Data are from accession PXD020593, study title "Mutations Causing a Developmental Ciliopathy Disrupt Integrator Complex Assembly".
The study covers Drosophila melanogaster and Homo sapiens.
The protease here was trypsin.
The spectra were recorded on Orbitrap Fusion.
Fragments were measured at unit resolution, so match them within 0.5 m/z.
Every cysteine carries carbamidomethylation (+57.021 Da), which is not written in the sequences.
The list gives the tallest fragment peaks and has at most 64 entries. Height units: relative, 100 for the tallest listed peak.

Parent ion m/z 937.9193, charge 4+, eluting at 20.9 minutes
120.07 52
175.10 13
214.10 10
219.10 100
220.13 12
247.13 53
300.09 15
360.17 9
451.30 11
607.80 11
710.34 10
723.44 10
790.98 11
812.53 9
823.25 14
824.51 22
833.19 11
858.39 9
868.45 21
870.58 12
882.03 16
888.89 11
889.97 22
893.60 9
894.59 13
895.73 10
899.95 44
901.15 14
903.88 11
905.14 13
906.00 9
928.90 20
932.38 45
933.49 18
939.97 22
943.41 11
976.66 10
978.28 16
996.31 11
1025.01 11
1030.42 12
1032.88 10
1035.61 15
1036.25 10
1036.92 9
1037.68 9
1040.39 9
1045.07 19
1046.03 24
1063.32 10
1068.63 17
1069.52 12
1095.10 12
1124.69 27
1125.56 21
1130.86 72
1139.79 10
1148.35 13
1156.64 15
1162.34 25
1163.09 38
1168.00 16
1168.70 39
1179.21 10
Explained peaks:
mz,ion
219.10,a(2)
1130.86,y(31)+++
247.13,b(2)
120.07,imm(F)
932.38,b(9)
939.97,y(25)+++
1045.07,y(18)++
933.49,b(9) isotope
1068.63,y(8) or y(29)+++
978.28,y(26)+++
823.25,y(6)
175.10,y(1)
451.30,y(3)
903.88,y(15)++
1040.39,b(20)++
360.17,b(3)
Suggested sequence: FVLGEVTADHNSDSSTPANHNSNTNANMNEEYLR
Conf.: almost certain
Alternatives: n/a
Mods: none | Elemental formula: C154H234N48O60S | Error: +0.7 ppm | Cleavages seen: 10 of 33 | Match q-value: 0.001 | From protein: LD26477p (Vostok, Q7K4R2) | Position in protein: 116-149 | Observed mass: 3747.648 Da | Order taken from the database: F1-V2, G4-A8, H10-T16, P17-N19, N21-M28, N29-E31, Y32-L33